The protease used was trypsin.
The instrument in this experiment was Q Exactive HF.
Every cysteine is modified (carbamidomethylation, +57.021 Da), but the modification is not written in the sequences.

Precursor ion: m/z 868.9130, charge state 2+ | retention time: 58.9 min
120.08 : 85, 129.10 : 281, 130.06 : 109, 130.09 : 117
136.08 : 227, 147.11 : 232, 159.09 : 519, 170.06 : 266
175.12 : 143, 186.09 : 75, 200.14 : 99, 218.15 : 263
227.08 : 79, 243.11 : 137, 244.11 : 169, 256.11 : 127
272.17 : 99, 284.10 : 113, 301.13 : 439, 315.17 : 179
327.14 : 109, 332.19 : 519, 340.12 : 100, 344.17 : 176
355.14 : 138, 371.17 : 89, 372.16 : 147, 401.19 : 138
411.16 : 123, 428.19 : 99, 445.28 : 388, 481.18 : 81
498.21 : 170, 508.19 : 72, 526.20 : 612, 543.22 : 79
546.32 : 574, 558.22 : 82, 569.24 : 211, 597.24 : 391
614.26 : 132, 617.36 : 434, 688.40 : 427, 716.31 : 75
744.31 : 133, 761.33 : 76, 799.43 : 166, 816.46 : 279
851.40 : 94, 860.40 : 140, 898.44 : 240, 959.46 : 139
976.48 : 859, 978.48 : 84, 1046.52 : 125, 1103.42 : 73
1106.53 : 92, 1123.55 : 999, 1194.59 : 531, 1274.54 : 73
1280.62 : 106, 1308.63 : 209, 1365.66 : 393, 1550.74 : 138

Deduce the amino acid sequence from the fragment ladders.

The precursor m/z of 868.9130 at charge 2+ translates to a neutral mass of 1735.811 Da.

y ladder (C-terminus first), start = water + proton (19.018):
y1 147.11: +128.09 = K
y2 218.15: +71.04 = A
y3 332.19: +114.04 = N
y4 445.28: +113.09 = L/I
y5 546.32: +101.04 = T
y6 617.36: +71.04 = A
y7 688.40: +71.04 = A
y8 816.46: +128.06 = Q
y9 976.48: +160.02 = C(+57.02)
y10 1123.55: +147.07 = F
y11 1194.59: +71.04 = A
y12 1308.63: +114.04 = N
y13 1365.66: +57.03 = G
y ion 1550.74: +185.08 = a gap that could be A + N, or G + Q
Whole peptide (MH+) minus the last y ion: 186.08 = W

Take a proton (1.007) as the start and read the b series from the N-terminus:
b2 244.11: +243.10 = a gap that could be D + K, or D + Q, or E + N, or G + W
b3 301.13: +57.02 = G
b4 372.16: +71.03 = A
b6 543.22: +171.06 = a gap that could be G + N
b7 614.26: +71.04 = A
b8 761.33: +147.07 = F

b 244.11 plus y 1550.74 differs from the neutral mass plus two protons by 57.02 = G

It matches WGGAGNAFCQAATLNAK, which is 1735.810 Da by calculation. These steps cannot tell L from I.

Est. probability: 0.99
Ion assignments: 120.08 -> immonium F; 129.10 -> y1-H2O; 130.09 -> y1-NH3; 147.11 -> y1; 159.09 -> immonium W; 200.14 -> y2-H2O; 218.15 -> y2; 243.11 -> internal AGN; 244.11 -> b2; 301.13 -> b3; 315.17 -> y3-NH3; 332.19 -> y3; 344.17 -> a4; 372.16 -> b4; 445.28 -> y4; 526.20 -> b6-NH3; 543.22 -> b6; 546.32 -> y5; 597.24 -> b7-NH3; 614.26 -> b7; 617.36 -> y6; 688.40 -> y7; 744.31 -> b8-NH3; 761.33 -> b8; 799.43 -> y8-NH3; 816.46 -> y8; 860.40 -> parent-NH3^2; 959.46 -> y9-NH3; 976.48 -> y9; 1106.53 -> y10-NH3; 1123.55 -> y10; 1194.59 -> y11; 1274.54 -> b13-H2O; 1308.63 -> y12; 1365.66 -> y13; 1550.74 -> y16